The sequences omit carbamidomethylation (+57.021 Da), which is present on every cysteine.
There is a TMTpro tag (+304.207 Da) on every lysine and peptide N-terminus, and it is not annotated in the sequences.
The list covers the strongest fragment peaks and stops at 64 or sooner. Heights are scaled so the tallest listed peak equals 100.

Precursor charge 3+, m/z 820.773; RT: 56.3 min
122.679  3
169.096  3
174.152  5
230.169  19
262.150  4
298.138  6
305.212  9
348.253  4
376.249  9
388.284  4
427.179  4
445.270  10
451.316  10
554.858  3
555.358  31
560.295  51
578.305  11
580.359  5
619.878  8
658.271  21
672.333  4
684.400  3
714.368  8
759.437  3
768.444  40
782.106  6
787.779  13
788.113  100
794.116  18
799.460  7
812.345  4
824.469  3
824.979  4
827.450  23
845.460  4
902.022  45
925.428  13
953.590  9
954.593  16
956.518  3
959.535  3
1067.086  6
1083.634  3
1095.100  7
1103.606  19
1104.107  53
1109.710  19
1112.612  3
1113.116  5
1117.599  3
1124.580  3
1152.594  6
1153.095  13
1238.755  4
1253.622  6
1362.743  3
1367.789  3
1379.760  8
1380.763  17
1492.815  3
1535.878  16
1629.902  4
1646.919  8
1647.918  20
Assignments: prec-98^3 788.113, b3-98 560.295, y11^2 902.022, y8^2 768.444, y4^2 555.358, b6-98 827.450, b3 658.271, y4 1109.710, y8 1535.878, b6 925.428, b2-98 445.270, y1 451.316, b1 376.249, cleaved tag 305.212, b5-98 714.368, y5^2 619.878, b10-98 1253.622, int. PAE 298.138, y2 580.359, a1 348.253, y5 1238.755, y9^2 824.979, int. PAEE 427.179, b5 812.345, b9-98 1124.580, b13-98^2 956.518, y6^2 684.400, y12^2 959.535, y6 1367.789, int. PA 169.096, y8-18^2 759.437
Top hit: AS[Phospho]DPGLPAEEPKEK (confident)
Share of listed intensity explained: 60%
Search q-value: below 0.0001
Measured neutral mass: 2459.297 Da
Order taken from the database: P4-G5, P7-A8, P11-K12

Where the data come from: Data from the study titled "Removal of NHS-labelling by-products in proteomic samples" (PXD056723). Species listed for the study: Homo sapiens and Bos taurus. Sample details: strain: Expi293; material: cell line tryptic peptides; treatment: pooled quench conditions; extract: phosphopeptide enriched (Zr IMAC); pooled channels: Tris, hydroxylamine, methylamine quench. Digestion enzyme: trypsin. Precursors were fragmented using HCD; instrument: Orbitrap Ascend.